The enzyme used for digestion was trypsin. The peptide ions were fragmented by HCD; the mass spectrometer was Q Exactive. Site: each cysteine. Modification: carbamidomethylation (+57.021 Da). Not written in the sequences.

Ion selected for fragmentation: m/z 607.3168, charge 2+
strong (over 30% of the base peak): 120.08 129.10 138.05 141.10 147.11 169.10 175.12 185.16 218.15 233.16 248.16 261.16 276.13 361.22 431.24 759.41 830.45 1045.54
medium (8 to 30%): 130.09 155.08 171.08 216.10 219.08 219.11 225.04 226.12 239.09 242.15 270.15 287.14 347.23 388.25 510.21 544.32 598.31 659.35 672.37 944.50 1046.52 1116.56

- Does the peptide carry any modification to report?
  None to report.

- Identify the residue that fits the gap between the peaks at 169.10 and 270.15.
  The peaks are 101.05 apart, matching threonine (T) with residue mass 101.05.

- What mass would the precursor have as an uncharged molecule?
  1212.619 Da; that is (m/z − 1.00728) times 2.

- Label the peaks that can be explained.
  a(2) 141.10, b(2) 169.10, y(1) 175.12, TN internal 216.10, a(3) 242.15, b(3) 270.15, ATN internal 287.14, y(4) 431.24, y(5) 544.32, p-H2O++ 598.31, y(6) 672.37, y(7) 759.41, y(8) 830.45, y(9) 944.50, y(10) 1045.54, y(11) 1116.56

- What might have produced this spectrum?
  PATNASQLAANR
Posterior probability: 99%

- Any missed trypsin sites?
  The peptide contains none.

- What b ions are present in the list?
  b2 and b3.

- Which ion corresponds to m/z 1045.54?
  The ion observed at m/z 1045.54 is y(10). It represents the last 10 residues (TNASQLAANR), charge 1+.